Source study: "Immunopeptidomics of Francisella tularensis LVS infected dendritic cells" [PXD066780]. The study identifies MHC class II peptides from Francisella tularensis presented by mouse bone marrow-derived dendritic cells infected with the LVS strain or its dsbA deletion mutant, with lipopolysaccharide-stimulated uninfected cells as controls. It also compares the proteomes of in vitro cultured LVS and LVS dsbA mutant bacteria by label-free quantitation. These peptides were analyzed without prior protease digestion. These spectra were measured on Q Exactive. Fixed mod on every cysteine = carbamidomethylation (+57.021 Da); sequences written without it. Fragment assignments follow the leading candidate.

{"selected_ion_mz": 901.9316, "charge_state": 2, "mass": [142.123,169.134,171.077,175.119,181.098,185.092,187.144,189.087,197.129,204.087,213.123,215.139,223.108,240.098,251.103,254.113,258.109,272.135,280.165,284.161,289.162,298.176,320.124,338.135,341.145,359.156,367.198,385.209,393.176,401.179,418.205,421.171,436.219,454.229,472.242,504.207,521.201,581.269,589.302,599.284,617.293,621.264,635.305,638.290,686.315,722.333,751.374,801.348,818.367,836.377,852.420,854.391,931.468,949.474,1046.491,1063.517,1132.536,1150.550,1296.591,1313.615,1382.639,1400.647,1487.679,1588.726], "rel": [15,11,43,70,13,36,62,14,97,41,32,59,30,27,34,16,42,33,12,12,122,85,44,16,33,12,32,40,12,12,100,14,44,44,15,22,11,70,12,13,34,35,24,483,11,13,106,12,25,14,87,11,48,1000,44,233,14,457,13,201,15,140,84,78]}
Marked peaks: 175.119 -> y1 +R, 289.162 -> y2 +N, 418.205 -> y3 +E, 581.269 -> y4 +Y, 638.290 -> y5 +G, 751.374 -> y6 +I, 852.420 -> y7 +T, 949.474 -> y8 +P, 1063.517 -> y9 +N, 1150.550 -> y10 +S, 1313.615 -> y11 +Y, 1400.647 -> y12 +S, 1487.679 -> y13 +S, 1588.726 -> y14 +T, 215.139 -> b2 +LT, 854.391 -> b8, 272.135 -> y2-NH3, 401.179 -> y3-NH3, 621.264 -> y5-NH3, 931.468 -> y8-H2O, 1046.491 -> y9-NH3, 1132.536 -> y10-H2O, 1296.591 -> y11-NH3, 1382.639 -> y12-H2O, 197.129 -> b2-H2O, 298.176 -> b3-H2O, 385.209 -> b4-H2O, 472.242 -> b5-H2O, 635.305 -> b6-H2O, 722.333 -> b7-H2O, 836.377 -> b8-H2O, 187.144 -> a2, 171.077 -> TS-H2O internal, 189.087 -> TS internal, 223.108 -> SY-CO internal, 251.103 -> SY internal, 320.124 -> SSY-H2O internal, 338.135 -> SSY internal
ID: LTTSSYSNPTIGYENR, 0.99
Error: +0.2 ppm; Matched intensity: 87%; Cleavages seen: 14 of 15; From protein: Galectin-3-binding protein (Lgals3bp, Q07797); Protein's organism: Mus musculus; Order taken from the database: L1-T2